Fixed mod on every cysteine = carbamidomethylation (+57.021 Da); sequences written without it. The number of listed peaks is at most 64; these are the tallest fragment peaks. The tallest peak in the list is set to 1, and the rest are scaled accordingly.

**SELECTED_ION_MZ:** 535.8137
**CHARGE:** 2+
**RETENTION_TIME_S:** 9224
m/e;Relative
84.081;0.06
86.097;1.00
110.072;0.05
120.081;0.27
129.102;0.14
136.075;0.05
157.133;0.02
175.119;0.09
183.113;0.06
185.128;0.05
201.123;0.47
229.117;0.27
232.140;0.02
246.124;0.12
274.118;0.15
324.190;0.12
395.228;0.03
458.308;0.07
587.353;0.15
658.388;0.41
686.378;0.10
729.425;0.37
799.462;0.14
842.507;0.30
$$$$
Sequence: EVLAAELIGR
Conf.: 99%
Next best: none
Modifications: none
Calculated monoisotopic mass: 1069.6132 Da
Error: -0.3 ppm
Matched intensity: 75%
Protein: CHAD domain-containing protein (PP_2307, Q88KI3)
Species: Pseudomonas putida
Precursor neutral mass: 1069.613 Da
Matched peaks: imm(L/I) 86.097 | int(LA-CO) 157.133 | y1+ 175.119 | int(LA) 185.128 | a2+ 201.123 | b2+ 229.117 | y2+ 232.140 | b3-H2O+ 324.190 | b4-H2O+ 395.228 | y4+ 458.308 | y5+ 587.353 | y6+ 658.388 | y7+ 729.425 | y8+ 842.507

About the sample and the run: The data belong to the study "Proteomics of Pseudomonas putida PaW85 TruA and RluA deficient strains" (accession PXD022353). The sample is from Pseudomonas putida KT2440. Sample details: strain: PaW85 (KT2440 isogenic); material: whole cells; genotype: truA deletion; medium: M9 glucose + casamino acids; time: mid-log phase. Digestion protease: trypsin. The peptides were measured on LTQ Orbitrap XL.